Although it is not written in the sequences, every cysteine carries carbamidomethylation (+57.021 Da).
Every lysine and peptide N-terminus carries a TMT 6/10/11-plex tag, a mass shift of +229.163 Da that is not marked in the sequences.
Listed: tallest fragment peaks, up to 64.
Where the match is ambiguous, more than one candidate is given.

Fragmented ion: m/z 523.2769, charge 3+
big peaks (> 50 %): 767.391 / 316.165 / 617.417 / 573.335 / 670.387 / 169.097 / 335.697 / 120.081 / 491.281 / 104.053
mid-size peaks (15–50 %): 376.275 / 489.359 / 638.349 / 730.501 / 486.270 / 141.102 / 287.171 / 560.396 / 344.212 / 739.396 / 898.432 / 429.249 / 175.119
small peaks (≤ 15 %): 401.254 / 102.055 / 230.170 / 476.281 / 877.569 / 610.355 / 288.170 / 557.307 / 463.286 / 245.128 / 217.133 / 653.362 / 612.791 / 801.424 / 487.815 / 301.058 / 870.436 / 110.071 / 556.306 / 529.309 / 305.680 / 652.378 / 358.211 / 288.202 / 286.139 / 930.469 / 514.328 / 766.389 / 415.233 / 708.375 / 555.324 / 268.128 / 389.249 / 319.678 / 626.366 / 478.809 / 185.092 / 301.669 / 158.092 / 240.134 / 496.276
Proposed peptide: NFFEMPPSTIR - 99%
Calculated mass: 1566.8067 Da | Share of listed intensity explained: 57% | Backbone bonds with an ion: 10 of 10 | From protein: (Fe-S)-binding protein (DQK91_17340, A0A6P1ZEM3) | Neutral mass: 1566.809 Da
Peaks accounted for:
767.391	b4
573.335	y5
670.387	y6
335.697	y6 2+
120.081	immonium F
491.281	b2
104.053	immonium M
638.349	b3
287.171	y5 2+
344.212	b1
739.396	a4
898.432	b5
175.119	y1
102.055	immonium E
230.170	cleaved tag
476.281	y4
610.355	a3
463.286	a2
653.362	y6-NH3
801.424	y7
870.436	a5
556.306	y5-NH3
652.378	y6-H2O
288.202	y2
286.139	internal PST
930.469	y8
555.324	y5-H2O
268.128	internal PST-H2O
389.249	y3
185.092	internal PS
158.092	y1-NH3
496.276	internal PPSTI

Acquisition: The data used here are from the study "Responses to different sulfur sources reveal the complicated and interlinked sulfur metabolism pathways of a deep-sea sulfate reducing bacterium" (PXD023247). The analysed material came from Oceanidesulfovibrio marinus. Experimental condition: run type: fraction series; strain: CS1; material: cells. Enzyme: trypsin. The spectra come from Q Exactive Plus, and fragmentation was by HCD.